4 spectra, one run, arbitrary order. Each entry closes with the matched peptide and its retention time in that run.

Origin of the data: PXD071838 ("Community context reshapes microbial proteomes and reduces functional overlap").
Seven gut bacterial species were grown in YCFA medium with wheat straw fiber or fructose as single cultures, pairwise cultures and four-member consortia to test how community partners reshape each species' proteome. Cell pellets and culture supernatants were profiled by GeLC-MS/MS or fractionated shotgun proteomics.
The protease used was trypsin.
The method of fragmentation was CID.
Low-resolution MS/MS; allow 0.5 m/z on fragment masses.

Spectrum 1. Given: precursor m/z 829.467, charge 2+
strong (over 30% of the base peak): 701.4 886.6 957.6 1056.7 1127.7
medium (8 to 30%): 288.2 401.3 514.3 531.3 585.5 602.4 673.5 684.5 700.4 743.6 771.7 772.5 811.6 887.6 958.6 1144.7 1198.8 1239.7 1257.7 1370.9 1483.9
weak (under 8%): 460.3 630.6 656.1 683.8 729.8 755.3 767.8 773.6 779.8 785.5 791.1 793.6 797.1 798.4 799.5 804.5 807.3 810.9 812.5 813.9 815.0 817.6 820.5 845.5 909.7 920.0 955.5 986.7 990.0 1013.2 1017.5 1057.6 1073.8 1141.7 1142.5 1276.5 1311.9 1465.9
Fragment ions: 288.2 y(2); 401.3 y(3); 460.3 b(4); 514.3 b(5)-NH3; 531.3 b(5); 585.5 y(5); 602.4 b(6); 673.5 a(7); 684.5 b(7)-NH3; 700.4 y(6); 701.4 b(7); 771.7 y(7); 820.5 p-H2O++; 886.6 y(8); 887.6 b(9); 957.6 y(9); 958.6 b(10); 1056.7 y(10); 1057.6 y(10) isotope; 1127.7 y(11); 1144.7 b(12); 1198.8 y(12); 1239.7 b(13)-H2O; 1257.7 b(13); 1311.9 y(13); 1370.9 b(14); 1465.9 b(15)-H2O; 1483.9 b(15)
ID: AQFLAAVADADALIIR
Probability: 99%
Elution time: 77.2 minutes

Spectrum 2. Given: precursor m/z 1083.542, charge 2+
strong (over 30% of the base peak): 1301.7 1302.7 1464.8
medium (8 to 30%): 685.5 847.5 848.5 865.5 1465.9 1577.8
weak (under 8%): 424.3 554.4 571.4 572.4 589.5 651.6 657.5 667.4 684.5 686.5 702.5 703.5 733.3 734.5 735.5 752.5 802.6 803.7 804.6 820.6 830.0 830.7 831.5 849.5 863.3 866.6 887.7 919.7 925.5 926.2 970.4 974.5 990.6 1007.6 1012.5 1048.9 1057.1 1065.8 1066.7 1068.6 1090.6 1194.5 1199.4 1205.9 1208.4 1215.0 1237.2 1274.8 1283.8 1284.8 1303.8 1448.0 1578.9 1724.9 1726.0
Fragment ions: 424.3 b(4)-H2O; 571.4 b(5)-H2O; 589.5 b(5); 684.5 b(6)-H2O; 685.5 b(6)-NH3; 686.5 b(6)-NH3 isotope; 702.5 b(6); 703.5 b(6) isotope; 847.5 b(7)-H2O; 848.5 b(7)-NH3; 849.5 b(7)-NH3 isotope; 865.5 b(7); 866.6 b(7) isotope; 974.5 y(9); 1283.8 y(12)-H2O; 1284.8 y(12)-H2O isotope; 1301.7 y(12); 1302.7 y(12) isotope; 1464.8 y(13); 1465.9 y(13) isotope; 1577.8 y(14); 1578.9 y(14) isotope; 1724.9 y(15); 1726.0 y(15) isotope
ID: NLTLFLYPDDSDEAGNLLR
Probability: 99%
Elution time: 78.3 minutes

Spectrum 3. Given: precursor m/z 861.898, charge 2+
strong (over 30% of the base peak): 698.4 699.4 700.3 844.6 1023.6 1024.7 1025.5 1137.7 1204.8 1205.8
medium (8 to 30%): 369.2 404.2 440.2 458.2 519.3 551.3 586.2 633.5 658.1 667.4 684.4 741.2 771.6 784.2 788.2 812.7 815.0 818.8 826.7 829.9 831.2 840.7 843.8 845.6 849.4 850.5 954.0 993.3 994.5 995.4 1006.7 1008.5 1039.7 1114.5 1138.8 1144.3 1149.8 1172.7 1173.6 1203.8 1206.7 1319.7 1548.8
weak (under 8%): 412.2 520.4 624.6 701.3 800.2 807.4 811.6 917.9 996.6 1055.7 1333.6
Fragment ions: 369.2 b(4)-H2O; 404.2 y(3); 440.2 b(5)-H2O; 458.2 b(5); 551.3 y(4); 586.2 b(6); 624.6 y(10)-H2O++; 633.5 y(10)++; 698.4 y(5); 700.3 b(7); 701.3 b(7) isotope; 741.2 y(13)++; 811.6 y(6); 1008.5 b(10)-NH3; 1023.6 y(8); 1024.7 y(8) isotope; 1137.7 y(9); 1138.8 y(9) isotope; 1172.7 b(11); 1319.7 y(11)-NH3 or b(12); 1548.8 b(14)
ID: [Gln->pyro-Glu]-QMGSAQNPDIFFQTR
Probability: 99%
Elution time: 72.0 minutes

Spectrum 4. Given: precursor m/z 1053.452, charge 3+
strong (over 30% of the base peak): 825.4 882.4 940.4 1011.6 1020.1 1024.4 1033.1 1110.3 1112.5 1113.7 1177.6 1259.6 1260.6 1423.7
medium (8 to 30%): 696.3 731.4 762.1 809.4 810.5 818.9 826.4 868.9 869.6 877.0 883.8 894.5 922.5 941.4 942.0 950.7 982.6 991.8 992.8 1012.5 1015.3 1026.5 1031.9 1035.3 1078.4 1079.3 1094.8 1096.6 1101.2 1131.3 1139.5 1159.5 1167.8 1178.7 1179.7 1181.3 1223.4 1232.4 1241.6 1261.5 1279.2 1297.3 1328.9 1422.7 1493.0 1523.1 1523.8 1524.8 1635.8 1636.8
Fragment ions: 696.3 y(5); 762.1 b(14)++; 809.4 b(15)-H2O++; 825.4 y(6); 826.4 y(6) isotope; 868.9 b(16)++; 882.4 b(8); 940.4 y(7); 941.4 y(7) isotope; 950.7 b(17)++; 991.8 y(16)++; 1011.6 y(8); 1012.5 y(8) isotope; 1024.4 b(18)++; 1101.2 b(20)-H2O++; 1110.3 b(20)++; 1112.5 y(9); 1167.8 b(21)++; 1177.6 b(11); 1178.7 b(11) isotope; 1232.4 b(22)++; 1259.6 y(10); 1422.7 y(11); 1493.0 b(26)++; 1523.8 y(12); 1524.8 y(12) isotope; 1635.8 b(15)
ID: VDHTDAENPVVTDEITYM[Oxidation]TADEEDNYR
Probability: 99%
Elution time: 55.9 minutes